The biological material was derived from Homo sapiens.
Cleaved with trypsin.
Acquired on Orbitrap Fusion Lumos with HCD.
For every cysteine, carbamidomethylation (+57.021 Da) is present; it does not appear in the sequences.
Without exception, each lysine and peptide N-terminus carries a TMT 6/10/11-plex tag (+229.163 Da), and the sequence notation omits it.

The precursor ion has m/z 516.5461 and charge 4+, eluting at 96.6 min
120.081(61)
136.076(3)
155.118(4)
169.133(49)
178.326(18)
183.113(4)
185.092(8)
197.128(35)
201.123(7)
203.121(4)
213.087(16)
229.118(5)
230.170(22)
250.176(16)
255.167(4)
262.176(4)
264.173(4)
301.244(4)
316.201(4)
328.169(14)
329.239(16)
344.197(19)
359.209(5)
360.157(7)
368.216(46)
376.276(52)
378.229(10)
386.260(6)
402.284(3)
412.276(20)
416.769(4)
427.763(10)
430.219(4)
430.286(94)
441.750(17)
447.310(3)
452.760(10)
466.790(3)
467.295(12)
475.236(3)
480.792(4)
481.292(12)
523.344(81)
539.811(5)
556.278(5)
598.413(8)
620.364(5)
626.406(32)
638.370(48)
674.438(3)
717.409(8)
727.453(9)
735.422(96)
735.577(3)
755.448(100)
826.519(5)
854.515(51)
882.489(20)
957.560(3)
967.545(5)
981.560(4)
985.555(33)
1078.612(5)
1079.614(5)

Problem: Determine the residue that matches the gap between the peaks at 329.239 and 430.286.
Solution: The gap equals 101.047 and corresponds to threonine (T), which has a residue mass of 101.048.

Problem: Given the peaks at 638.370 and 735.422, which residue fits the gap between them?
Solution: The interval measures 97.052 and matches proline (P), residue mass 97.053.

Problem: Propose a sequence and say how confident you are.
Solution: VTPVEVMPVFPDFK
Reliability: confident, 99%

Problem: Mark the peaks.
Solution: imm. F (120.081), internal PV-CO (169.133), internal PD-CO (185.092), internal PV (197.128), internal VE-CO (201.123), internal PD (213.087), internal VE (229.118), tag ion (230.170), y2²⁺ (262.176), a1 (301.244), internal VMP (328.169), b1 (329.239), internal PVF (344.197), y4-H2O²⁺ (359.209), internal EVM (360.157), y4²⁺ (368.216), y1 (376.276), b2-H2O (412.276), b2 (430.286), y5²⁺ (441.750), internal MPVF (475.236), y2 (523.344), y7²⁺ (539.811), internal PVEVM (556.278), a4 (598.413), y3-H2O (620.364), b4 (626.406), y3 (638.370), y4-H2O (717.409), a5 (727.453), y4 (735.422), b5 (755.448), a6 (826.519), b6 (854.515), y5 (882.489), a7 (957.560), b7-H2O (967.545), y6 (981.560), b7 (985.555), y7 (1078.612), y7 13C (1079.614)